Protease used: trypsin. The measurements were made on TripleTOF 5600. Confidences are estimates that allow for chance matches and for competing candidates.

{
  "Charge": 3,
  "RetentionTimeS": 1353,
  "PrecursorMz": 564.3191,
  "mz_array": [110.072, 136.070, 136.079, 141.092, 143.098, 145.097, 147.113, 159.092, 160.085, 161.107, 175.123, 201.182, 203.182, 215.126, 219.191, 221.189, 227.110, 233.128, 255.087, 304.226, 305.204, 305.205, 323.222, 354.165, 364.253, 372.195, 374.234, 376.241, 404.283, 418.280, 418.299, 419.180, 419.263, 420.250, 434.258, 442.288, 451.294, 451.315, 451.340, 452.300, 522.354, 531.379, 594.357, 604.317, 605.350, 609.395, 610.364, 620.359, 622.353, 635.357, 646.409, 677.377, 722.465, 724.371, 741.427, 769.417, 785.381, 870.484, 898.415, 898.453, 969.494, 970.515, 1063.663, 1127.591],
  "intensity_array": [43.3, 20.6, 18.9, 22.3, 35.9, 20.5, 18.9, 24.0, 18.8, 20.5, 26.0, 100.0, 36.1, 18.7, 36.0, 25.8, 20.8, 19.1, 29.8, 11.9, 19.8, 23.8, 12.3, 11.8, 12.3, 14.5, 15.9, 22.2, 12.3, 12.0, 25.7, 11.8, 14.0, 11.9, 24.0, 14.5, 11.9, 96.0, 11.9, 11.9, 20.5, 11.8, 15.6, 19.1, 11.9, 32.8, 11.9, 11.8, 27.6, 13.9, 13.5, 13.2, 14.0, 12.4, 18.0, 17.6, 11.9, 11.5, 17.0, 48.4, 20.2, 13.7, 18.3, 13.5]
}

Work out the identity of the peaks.
- y1 +K(+304.21), 451.32
- y2 +A, 522.35
- y3 +S, 609.40
- y3(2+), 305.20
- y4 +L, 722.47
- b1 +(+304.21)-E, 434.26
- b4 +STF, 769.42
- b5 +E, 898.45
- b6 +A, 969.49
- y9-H2O(2+), 620.36
- b3-H2O, 604.32

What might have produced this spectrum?
(+304.21)-ESTFEALSAK(+304.21) (99%)

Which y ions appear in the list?
y1, y2, y3 and y4.

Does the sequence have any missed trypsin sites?
No missed cleavages.